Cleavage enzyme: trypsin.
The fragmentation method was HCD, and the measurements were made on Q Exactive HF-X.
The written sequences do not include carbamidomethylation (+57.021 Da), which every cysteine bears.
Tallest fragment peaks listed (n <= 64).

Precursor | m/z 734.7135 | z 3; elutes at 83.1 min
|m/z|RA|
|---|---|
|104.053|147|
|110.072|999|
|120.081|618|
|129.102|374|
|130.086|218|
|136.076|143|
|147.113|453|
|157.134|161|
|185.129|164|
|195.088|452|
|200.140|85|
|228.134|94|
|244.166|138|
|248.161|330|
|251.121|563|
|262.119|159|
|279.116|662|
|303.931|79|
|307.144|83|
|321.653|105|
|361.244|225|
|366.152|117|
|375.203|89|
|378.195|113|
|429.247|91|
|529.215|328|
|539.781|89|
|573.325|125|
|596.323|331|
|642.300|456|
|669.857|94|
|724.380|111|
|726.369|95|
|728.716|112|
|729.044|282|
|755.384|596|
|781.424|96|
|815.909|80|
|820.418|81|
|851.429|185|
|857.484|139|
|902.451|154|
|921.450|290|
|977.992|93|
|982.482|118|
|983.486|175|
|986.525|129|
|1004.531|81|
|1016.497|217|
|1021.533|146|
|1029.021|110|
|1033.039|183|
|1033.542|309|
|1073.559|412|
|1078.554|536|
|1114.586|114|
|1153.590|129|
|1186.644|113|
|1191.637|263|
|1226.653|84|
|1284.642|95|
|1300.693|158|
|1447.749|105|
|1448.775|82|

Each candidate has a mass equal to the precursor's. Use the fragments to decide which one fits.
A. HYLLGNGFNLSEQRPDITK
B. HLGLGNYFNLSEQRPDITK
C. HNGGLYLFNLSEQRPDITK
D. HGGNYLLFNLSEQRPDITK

D.

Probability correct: 0.99
Peaks accounted for: Imm-H (110.072); Imm-F (120.081); y1-H2O (129.102); y1-NH3 (130.086); Imm-Y (136.076); y1 (147.113); b2 (195.088); int(NL-CO) (200.140); int(NL) (228.134); y2 (248.161); int(FN) (262.119); b6²⁺ (321.653); y3 (361.244); b4 (366.152); int(LFN) (375.203); b7²⁺ (378.195); y7²⁺ (429.247); b5 (529.215); y5 (573.325); b6 (642.300); y12²⁺ (724.380); p-H2O³⁺ (728.716); p-NH3³⁺ (729.044); b7 (755.384); y7 (857.484); b8 (902.451); b16²⁺ (921.450); b17²⁺ (977.992); y8 (986.525); y17²⁺ (1004.531); b9 (1016.497); y18²⁺ (1033.039); y18²⁺ 13C (1033.542); y9 (1073.559); y10 (1186.644); y11 (1300.693); y12 (1447.749)